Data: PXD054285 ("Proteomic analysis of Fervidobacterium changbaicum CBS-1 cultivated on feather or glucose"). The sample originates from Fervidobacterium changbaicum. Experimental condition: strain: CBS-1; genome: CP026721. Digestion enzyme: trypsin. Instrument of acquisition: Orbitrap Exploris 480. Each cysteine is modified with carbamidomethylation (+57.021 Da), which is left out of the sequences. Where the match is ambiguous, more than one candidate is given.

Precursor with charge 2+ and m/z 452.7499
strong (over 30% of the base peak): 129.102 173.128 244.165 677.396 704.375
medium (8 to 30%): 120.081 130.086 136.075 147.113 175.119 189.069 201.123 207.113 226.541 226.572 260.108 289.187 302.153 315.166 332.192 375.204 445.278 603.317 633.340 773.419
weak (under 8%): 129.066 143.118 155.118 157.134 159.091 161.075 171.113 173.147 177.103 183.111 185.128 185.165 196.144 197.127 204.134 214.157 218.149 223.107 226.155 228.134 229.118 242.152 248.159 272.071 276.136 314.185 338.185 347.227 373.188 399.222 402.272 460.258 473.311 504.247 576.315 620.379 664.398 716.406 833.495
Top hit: SLAGMLQGK (medium, 80%) or SLAGMIQGK (very low, 20%)
I/L variants: identical fragment masses.
Neutral mass: 903.485 Da
Peak labels for the leading candidate: 173.128 (a2+), 704.375 (y7+), 129.102 (y1-H2O+), 244.165 (a3+), 201.123 (b2+), 147.113 (y1+), 633.340 (y6+), 189.069 (int GM), 315.166 (y3-NH3+), 260.108 (int AGM), 130.086 (y1-NH3+), 445.278 (y4+), 332.192 (y3+), 302.153 (int GML), 204.134 (y2+), 373.188 (int MLQ), 129.066 (int AG), 185.128 (int LA), 157.134 (int LA-CO), 576.315 (y5+), 242.152 (int LQ), 183.111 (b2-H2O+), 214.157 (int LQ-CO), 161.075 (int GM-CO)